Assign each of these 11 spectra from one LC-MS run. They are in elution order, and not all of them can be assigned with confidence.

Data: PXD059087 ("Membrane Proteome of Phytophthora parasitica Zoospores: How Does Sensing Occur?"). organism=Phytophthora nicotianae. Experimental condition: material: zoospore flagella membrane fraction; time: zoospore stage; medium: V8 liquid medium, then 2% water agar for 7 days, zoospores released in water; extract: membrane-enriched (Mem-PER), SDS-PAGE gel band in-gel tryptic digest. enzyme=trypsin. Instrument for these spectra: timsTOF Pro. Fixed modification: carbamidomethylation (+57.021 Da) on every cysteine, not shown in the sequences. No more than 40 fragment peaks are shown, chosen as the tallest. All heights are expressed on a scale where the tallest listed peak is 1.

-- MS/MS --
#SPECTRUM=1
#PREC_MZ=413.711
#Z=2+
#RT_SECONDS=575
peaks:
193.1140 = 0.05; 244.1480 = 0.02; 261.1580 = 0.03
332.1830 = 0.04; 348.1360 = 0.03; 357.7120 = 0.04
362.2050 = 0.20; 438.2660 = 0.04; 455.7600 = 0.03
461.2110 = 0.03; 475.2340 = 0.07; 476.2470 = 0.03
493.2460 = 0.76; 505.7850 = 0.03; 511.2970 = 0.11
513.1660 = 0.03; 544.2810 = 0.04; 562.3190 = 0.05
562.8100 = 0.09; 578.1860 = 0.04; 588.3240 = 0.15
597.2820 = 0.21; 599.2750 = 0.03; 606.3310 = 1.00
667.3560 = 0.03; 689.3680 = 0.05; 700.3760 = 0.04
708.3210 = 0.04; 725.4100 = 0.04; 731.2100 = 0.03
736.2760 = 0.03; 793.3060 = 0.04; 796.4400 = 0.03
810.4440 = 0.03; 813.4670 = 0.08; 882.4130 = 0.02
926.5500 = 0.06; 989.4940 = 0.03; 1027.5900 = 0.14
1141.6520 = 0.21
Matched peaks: 261.1580 (y2 +NK), 362.2050 (y3 +T), 493.2460 (y4 +M), 606.3310 (y5 +I), 475.2340 (y4-H2O), 588.3240 (y5-H2O)
Top candidate: GYIMTNK
Match confidence: leaning, 80%
Other candidates: another sequence or form, doubtful, 20%

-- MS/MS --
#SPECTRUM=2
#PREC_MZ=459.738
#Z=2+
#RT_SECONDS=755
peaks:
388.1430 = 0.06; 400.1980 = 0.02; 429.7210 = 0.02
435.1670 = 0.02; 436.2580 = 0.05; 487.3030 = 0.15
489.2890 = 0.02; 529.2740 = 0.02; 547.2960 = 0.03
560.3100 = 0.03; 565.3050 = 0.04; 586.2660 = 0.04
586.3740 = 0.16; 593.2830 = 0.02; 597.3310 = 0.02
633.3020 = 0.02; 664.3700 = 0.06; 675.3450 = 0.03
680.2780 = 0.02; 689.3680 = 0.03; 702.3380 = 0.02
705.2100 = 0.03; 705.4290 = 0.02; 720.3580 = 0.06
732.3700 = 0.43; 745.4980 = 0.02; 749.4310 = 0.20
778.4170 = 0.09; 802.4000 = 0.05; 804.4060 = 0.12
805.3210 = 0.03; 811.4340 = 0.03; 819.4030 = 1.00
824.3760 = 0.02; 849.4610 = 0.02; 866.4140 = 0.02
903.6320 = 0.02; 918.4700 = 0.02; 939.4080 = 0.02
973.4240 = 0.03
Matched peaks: 547.2960 (y4), 675.3450 (y5 +Q), 732.3700 (y6 +G), 819.4030 (y7 +S), 529.2740 (y4-H2O), 918.4700 (p), 388.1430 (internal SGQD)
Top candidate: VSGQDVWK
Match confidence: leaning, 65%
Other candidates: another sequence or form, doubtful, 35%

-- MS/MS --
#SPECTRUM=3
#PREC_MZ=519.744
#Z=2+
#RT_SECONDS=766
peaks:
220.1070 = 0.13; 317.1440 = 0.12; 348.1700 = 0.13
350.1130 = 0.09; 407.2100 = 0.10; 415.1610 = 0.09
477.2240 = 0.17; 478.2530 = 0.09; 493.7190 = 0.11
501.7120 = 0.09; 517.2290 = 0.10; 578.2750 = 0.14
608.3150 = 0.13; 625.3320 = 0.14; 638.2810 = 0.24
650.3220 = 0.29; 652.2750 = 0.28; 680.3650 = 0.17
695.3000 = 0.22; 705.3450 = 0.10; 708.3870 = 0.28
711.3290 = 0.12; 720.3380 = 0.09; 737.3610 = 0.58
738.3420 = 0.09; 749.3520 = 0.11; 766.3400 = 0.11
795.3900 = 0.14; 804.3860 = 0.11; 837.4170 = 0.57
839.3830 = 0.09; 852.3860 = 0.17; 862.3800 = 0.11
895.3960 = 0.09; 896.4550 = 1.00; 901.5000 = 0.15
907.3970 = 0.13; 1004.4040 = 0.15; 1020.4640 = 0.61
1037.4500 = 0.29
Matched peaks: 407.2100 (y3 +TMR), 478.2530 (y4 +A), 650.3220 (y6 +AT), 737.3610 (y7 +S), 852.3860 (y8 +D), 720.3380 (y7-NH3)
Top candidate: WDSATATMR
Match confidence: fairly confident, 85%
Other candidates: another sequence or form, doubtful, 15%
Calculated mass: 1037.4600 Da; Bond coverage: 5 of 8; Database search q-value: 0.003

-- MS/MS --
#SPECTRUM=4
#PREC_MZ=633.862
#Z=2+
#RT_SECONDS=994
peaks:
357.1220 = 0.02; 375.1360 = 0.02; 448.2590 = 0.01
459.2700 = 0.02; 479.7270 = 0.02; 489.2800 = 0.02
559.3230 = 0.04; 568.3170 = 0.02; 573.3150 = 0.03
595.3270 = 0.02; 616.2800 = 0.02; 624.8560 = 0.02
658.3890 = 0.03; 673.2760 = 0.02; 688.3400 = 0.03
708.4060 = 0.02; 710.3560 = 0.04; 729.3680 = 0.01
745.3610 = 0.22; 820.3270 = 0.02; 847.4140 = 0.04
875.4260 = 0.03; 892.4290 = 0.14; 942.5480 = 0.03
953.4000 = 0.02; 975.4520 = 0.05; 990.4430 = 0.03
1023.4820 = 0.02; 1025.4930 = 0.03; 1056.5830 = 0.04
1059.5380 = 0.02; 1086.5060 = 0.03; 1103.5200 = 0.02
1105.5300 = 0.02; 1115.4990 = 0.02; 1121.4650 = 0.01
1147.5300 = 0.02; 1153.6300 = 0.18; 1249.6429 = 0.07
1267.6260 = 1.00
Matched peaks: none
Top candidate: no peptide assigned
A peptide near this m/z would explain some peaks: ENMFGDNVNAR, 2+, precursor 633.78. Ions: 375.1360 (b3), 459.2700 (y4), 688.3400 (y6), 745.3610 (y7), 892.4290 (y8)

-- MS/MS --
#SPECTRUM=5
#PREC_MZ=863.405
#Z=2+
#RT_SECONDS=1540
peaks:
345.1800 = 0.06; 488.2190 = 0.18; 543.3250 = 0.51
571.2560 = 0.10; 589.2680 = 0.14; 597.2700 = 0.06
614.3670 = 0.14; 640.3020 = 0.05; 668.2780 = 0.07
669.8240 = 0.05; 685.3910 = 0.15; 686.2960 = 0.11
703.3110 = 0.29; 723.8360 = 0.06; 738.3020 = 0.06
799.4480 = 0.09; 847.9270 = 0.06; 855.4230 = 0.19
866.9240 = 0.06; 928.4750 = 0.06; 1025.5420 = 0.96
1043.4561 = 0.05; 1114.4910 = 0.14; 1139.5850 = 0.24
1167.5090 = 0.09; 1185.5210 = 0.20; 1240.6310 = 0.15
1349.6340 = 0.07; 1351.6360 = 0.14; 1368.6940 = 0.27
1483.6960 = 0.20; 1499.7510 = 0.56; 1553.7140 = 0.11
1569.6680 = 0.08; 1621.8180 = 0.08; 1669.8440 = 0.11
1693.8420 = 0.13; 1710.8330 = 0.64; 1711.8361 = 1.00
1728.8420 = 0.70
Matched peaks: none
Top candidate: unidentified

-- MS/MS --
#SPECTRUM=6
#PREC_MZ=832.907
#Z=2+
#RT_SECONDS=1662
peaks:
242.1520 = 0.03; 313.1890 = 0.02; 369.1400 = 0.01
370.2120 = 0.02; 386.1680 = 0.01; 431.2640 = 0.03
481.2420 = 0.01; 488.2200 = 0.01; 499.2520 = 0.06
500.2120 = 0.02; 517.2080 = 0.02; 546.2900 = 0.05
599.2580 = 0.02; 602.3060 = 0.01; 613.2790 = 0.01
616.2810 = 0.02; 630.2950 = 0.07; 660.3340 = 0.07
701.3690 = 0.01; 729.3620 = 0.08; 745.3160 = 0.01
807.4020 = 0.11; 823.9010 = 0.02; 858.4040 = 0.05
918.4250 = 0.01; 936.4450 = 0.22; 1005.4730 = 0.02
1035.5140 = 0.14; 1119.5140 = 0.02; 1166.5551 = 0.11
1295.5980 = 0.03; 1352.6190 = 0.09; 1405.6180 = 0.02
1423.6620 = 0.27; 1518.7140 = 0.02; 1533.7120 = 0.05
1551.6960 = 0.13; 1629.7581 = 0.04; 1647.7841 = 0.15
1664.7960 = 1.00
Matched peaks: none
Top candidate: unknown

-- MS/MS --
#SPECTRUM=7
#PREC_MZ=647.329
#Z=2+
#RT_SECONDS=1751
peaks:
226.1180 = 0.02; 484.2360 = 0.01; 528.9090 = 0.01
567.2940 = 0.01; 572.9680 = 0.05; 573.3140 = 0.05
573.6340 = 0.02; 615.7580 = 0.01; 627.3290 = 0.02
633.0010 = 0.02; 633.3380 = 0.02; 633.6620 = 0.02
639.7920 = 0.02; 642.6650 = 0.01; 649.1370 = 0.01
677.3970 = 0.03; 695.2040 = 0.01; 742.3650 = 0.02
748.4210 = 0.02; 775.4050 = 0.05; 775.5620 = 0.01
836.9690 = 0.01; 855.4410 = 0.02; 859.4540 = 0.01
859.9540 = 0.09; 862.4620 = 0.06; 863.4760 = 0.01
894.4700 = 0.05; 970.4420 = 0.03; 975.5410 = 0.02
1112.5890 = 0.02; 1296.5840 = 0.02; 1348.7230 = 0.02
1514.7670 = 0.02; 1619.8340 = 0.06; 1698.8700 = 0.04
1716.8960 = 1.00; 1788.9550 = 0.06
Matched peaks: none
Top candidate: no confident match

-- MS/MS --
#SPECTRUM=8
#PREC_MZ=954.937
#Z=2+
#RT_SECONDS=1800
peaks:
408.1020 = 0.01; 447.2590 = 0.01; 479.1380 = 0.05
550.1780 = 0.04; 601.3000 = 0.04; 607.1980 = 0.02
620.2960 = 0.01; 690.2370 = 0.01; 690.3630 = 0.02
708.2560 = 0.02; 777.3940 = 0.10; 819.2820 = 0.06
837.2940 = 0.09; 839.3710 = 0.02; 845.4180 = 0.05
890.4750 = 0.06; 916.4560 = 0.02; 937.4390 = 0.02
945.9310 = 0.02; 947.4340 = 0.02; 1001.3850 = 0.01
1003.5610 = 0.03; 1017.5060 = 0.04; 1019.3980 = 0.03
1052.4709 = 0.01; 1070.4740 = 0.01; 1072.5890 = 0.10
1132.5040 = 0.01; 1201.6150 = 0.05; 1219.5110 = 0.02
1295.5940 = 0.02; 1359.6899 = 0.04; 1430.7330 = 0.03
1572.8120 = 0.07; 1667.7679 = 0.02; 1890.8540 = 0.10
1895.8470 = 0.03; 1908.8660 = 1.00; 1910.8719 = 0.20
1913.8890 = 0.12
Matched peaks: none
Top candidate: no peptide assigned

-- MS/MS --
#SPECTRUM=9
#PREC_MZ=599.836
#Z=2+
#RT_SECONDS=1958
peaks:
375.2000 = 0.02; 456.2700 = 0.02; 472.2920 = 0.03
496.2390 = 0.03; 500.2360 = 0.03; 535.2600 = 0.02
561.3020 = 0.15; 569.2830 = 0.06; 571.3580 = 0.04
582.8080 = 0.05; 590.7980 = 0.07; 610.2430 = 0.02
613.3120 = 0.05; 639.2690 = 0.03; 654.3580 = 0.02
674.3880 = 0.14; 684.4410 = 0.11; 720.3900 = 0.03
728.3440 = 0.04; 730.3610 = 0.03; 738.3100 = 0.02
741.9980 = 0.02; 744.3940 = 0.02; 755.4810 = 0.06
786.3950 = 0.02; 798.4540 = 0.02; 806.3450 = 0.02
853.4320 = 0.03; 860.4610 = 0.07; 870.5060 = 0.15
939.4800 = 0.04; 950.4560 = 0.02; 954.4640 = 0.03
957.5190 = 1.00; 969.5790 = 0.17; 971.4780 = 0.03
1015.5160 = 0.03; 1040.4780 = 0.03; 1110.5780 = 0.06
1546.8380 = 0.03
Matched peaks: 375.2000 (y3 +AER), 561.3020 (y5 +SV), 674.3880 (y6 +L), 860.4610 (y7 +W), 957.5190 (y8 +P)
Top candidate: QIPWLSVAER
Match confidence: fairly confident, 90%
Calculated mass: 1197.6506 Da; Bond coverage: 5 of 9; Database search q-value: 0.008

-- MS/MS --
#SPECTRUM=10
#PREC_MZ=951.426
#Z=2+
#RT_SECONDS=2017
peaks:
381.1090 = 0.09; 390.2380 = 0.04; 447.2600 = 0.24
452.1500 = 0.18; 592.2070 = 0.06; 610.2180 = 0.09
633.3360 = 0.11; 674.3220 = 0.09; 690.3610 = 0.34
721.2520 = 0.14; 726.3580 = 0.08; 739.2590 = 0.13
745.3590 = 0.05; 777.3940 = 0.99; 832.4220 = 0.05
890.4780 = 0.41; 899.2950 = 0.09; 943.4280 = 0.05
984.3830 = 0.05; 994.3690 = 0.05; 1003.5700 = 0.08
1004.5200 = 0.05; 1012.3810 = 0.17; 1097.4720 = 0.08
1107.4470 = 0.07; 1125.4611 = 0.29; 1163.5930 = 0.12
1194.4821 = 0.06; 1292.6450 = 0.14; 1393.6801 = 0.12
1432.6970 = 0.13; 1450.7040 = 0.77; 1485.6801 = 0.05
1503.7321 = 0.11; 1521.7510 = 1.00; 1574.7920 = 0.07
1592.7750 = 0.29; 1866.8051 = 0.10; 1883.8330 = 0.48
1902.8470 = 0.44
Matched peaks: none
Top candidate: no reliable match

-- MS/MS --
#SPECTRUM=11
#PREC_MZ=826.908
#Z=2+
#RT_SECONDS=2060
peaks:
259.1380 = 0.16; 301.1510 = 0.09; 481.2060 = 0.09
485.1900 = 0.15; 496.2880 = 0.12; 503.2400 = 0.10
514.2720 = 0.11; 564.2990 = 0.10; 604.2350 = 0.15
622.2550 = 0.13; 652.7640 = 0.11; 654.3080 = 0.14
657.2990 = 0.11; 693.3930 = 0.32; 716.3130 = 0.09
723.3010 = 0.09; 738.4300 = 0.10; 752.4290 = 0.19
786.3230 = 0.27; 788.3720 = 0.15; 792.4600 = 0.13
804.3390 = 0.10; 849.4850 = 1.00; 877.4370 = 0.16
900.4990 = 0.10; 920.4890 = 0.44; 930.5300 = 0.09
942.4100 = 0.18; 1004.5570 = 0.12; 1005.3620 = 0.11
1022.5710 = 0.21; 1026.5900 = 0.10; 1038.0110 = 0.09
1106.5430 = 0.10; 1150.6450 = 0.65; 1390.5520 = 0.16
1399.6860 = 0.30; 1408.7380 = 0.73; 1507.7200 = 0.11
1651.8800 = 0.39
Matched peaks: none
Top candidate: no reliable match